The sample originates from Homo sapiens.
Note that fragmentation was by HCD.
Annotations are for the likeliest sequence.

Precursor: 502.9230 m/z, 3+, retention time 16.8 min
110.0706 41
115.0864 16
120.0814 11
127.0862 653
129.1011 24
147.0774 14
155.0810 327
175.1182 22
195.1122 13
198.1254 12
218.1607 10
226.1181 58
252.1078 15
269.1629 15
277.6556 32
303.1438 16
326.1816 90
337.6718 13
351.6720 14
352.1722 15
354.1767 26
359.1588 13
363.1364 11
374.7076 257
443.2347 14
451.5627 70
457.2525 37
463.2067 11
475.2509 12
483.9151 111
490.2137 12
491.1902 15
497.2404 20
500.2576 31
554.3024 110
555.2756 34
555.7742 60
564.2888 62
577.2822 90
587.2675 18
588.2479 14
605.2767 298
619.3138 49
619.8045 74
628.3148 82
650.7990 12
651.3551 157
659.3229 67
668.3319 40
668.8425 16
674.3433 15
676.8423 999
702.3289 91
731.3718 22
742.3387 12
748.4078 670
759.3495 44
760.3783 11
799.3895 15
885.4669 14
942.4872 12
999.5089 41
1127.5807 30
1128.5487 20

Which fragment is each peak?
ion	m/z
immonium H	110.0706
a(2)	127.0862
b(2)	155.0810
y(1)	175.1182
internal PP	195.1122
internal PQ	226.1181
internal GGH	252.1078
y(5)++	277.6556
y(6)++	326.1816
internal PQQ	354.1767
y(7)++	374.7076
y(8)++	443.2347
y(13)+++	451.5627
y(4)	457.2525
y(14)+++	483.9151
y(10)++	500.2576
y(5)	554.3024
y(11)-NH3++	555.7742
y(11)++	564.2888
internal PQQGGH	605.2767
y(12)-NH3++	619.8045
y(12)++	628.3148
y(6)	651.3551
y(13)-NH3++	668.3319
y(13)++	676.8423
y(7)	748.4078
b(8)	759.3495
y(8)	885.4669
y(9)	942.4872
y(10)	999.5089

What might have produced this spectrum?
1. GPPQQGGHPPPPQGR (99%)